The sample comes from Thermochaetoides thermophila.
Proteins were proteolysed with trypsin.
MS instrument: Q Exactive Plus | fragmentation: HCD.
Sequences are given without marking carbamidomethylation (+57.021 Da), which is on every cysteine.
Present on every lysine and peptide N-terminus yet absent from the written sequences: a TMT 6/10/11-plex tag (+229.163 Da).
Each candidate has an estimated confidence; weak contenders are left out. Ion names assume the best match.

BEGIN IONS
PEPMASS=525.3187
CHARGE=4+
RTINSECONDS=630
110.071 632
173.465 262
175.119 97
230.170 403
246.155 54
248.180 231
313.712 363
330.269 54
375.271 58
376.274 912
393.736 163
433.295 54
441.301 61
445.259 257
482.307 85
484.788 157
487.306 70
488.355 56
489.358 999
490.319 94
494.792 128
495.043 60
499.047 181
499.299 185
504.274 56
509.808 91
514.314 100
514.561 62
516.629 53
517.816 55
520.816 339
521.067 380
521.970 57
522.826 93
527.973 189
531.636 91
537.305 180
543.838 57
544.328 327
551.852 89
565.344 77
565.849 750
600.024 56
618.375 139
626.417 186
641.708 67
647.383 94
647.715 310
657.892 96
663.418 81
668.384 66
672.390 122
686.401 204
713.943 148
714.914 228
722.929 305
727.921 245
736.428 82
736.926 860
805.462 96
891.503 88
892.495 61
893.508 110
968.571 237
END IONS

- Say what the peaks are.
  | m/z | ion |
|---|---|
| 376.274 | y1 +K |
| 489.358 | y2 +L |
| 626.417 | y3 +H |
| 313.712 | y3^2 |
| 968.571 | y7 |
| 484.788 | y7^2 |
| 663.418 | y8^2 +K |
| 713.943 | y9^2 +T |
| 600.024 | y13^3 |
| 445.259 | b3 +ASG |
| 544.328 | b4 +V |
| 672.390 | b5 +Q |
| 565.849 | b7^2 +TK |
| 657.892 | b9^2 +PS |
| 686.401 | b10^2 +G |
| 736.926 | b11^2 +T |
| 805.462 | b12^2 +H |
| 537.305 | b12^3 |
| 727.921 | b11-H2O^2 |
| 520.816 | prec-H2O^4 |
| 521.067 | prec-NH3^4 |
| 110.071 | imm H |
| 230.170 | cleaved tag |

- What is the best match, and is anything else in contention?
  #1 ASGVQTKPSGTHLK, firm

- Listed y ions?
  y1, y2, y3, y7, y8, y9 and y13.

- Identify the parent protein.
  Putative suppressor of profilin protein (CTHT_0036620, G0S7K3, Chaetomium thermophilum), residues 739 to 752.

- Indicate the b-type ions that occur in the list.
  b3, b4, b5, b7, b9, b10, b11 and b12.

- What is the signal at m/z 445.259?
  m/z: 445.259 | Ion: b3 | Description: the first 3 residues (ASG), charge 1+